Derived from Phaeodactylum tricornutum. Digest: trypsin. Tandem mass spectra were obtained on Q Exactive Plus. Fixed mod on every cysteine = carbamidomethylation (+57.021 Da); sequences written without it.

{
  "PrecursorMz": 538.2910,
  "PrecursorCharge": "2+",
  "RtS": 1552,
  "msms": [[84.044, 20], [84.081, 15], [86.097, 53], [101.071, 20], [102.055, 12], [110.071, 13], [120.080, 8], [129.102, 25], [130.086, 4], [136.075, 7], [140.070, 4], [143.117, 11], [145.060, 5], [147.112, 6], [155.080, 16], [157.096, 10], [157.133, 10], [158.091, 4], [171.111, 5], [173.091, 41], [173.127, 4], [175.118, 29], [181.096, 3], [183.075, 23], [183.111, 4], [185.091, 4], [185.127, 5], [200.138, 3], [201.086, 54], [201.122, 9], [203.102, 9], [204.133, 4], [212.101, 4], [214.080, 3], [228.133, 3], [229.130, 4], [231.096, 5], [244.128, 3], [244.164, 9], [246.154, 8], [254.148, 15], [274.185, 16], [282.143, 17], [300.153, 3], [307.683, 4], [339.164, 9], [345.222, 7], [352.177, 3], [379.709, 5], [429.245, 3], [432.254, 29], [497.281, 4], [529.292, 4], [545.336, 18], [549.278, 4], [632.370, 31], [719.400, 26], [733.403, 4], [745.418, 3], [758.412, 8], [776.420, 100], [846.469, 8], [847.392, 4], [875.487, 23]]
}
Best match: EAVGSSLSVAR
How sure: 0.99
Other possibilities: nothing close
Chemical formula: C44H78N14O17; Calculated monoisotopic mass: 1074.5669 Da; Error: +0.5 ppm; Backbone bonds with an ion: 9 of 10; Protein match: ENTH domain-containing protein (PTTT1_LOCUS24079, A0A8J9S9L4); Position in protein: 225-235; Protein's organism: Phaeodactylum tricornutum; Order taken from the database: E1-A2
Peak annotations: 84.044 = imm(E-H2O) | 86.097 = imm(L/I) | 102.055 = a1 | 129.102 = int. VG-CO | 143.117 = int. AV-CO | 145.060 = int. GS | 157.096 = int. VG | 158.091 = y1-NH3 | 171.111 = int. AV | 173.091 = a2 | 173.127 = int. SL-CO | 175.118 = y1 | 183.075 = b2-H2O | 183.111 = int. SL-H2O | 201.086 = b2 | 201.122 = int. SL | 228.133 = int. AVG | 229.130 = y2-NH3 | 244.128 = int. VGS | 246.154 = y2 | 282.143 = b3-H2O | 300.153 = b3 | 307.683 = y6-H2O++ | 339.164 = b4-H2O | 345.222 = y3 | 379.709 = y8-H2O++ | 429.245 = y9-H2O++ | 432.254 = y4 | 545.336 = y5 | 632.370 = y6 | 719.400 = y7 | 758.412 = y8-H2O | 776.420 = y8 | 875.487 = y9